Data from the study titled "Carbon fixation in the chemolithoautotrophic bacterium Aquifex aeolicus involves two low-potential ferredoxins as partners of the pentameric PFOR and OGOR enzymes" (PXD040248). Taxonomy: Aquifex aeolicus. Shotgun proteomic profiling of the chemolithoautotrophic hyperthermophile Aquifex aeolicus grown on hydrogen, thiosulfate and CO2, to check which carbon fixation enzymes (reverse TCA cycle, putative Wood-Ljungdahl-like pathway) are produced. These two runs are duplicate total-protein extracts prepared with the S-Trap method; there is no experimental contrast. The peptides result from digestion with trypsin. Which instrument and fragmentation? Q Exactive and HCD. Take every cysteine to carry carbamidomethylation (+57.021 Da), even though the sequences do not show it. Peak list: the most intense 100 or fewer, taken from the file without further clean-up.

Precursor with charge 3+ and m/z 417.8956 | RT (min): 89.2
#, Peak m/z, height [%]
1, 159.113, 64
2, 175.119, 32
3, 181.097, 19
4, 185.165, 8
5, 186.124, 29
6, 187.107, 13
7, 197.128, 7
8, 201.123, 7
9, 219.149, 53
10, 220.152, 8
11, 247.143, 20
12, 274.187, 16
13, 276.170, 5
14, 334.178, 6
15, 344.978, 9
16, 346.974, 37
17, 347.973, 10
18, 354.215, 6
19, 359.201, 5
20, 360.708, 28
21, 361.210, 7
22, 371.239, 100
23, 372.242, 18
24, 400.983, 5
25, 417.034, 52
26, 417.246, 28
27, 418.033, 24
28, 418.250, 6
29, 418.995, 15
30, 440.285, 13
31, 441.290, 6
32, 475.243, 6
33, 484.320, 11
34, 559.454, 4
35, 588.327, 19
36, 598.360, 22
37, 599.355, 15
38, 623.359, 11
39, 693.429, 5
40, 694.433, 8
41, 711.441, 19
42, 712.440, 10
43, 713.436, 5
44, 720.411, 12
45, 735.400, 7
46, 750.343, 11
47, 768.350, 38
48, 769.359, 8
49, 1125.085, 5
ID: KFFETDLPVR [very high]
Mods: none | Calculated mass: 1250.6659 Da | Precursor error: -0.8 ppm | Share of listed intensity explained: 33% | Cleavages seen: 6 of 9 | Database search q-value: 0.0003 | Protein match: Phenylalanine--tRNA ligase alpha subunit (pheS, O67087) | Protein's organism: Aquifex aeolicus | Stretches of unproven order: K1-F2, F3-T5
Marked peaks:
mz,ion
175.119,y1+
186.124,y3++
274.187,y2+
276.170,b2+
354.215,y3-NH3+
371.239,y3+
372.242,y3+ isotope
484.320,y4+
599.355,y5+
750.343,b6-H2O+
768.350,b6+
769.359,b6+ isotope